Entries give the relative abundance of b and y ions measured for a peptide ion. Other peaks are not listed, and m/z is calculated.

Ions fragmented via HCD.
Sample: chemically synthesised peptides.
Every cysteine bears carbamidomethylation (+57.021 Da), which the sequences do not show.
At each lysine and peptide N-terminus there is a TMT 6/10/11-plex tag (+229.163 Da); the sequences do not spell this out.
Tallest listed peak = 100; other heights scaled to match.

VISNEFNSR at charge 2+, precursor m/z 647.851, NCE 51
175.119   60 "y1"
262.151   17 "y2"
329.239   100 "b1"
376.194   7 "y3"
442.323   43 "b2"
523.262   14 "y4"
529.355   33 "b3"
643.398   29 "b4"
652.305   2 "y5"
766.348   2 "y6"
772.440   9 "b5"
853.380   3 "y7"
966.464   1 "y8"

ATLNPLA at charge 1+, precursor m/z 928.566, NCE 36
300.192   8 "y3"
301.207   15 "b1"
402.255   29 "b2"
414.235   3 "y4"
515.339   35 "b3"
628.366   1 "y6"
629.382   100 "b4"
726.435   8 "b5"
839.519   14 "b6"

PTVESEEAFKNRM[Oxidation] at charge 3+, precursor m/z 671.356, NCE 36
166.053   23 "y1"
322.154   4 "y2"
327.223   4 "b1"
428.271   36 "b2"
436.197   7 "y3"
506.284   37 "y6^2"
527.339   53 "b3"
570.805   22 "y7^2"
656.382   100 "b4"
678.843   19 "y9^2"
743.414   28 "b5"
788.935   30 "b10^2"
843.422   6 "y12^2"
845.956   34 "b11^2"
872.456   58 "b6"
1001.499   41 "b7"
1072.536   16 "b8"
1219.604   4 "b9"

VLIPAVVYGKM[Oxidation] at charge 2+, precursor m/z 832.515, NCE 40
329.239   70 "b1"
442.323   100 "b2"
555.407   38 "b3"
580.333   2 "y3"
723.497   4 "b5"
743.396   1 "y4"
822.565   3 "b6"
921.633   2 "b7"
1109.623   1 "y8"

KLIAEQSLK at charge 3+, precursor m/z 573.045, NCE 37
245.184   2 "y2^2"
294.218   34 "b1^2"
350.760   84 "b2^2"
352.729   1 "y4^2"
376.276   70 "y1"
407.302   100 "b3^2"
442.820   60 "b4^2"
489.360   39 "y2"
507.342   81 "b5^2"
571.371   61 "b6^2"
576.392   70 "y3"
587.428   18 "b1"
614.887   50 "b7^2"
671.429   10 "b8^2"
700.512   16 "b2"
704.450   38 "y4"
813.596   15 "b3"
833.493   30 "y5"
884.633   11 "b4"
904.530   59 "y6"
1013.676   15 "b5"
1017.614   14 "y7"
1130.698   12 "y8"
1141.734   6 "b6"
1228.767   5 "b7"
1341.851   2 "b8"

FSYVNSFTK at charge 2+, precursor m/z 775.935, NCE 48
376.276   40 "y1"
377.239   88 "b1"
464.271   100 "b2"
477.323   19 "y2"
624.392   5 "y3"
627.334   41 "b3"
711.424   5 "y4"
726.402   13 "b4"
825.467   5 "y5"
840.445   10 "b5"
924.535   2 "y6"
927.477   3 "b6"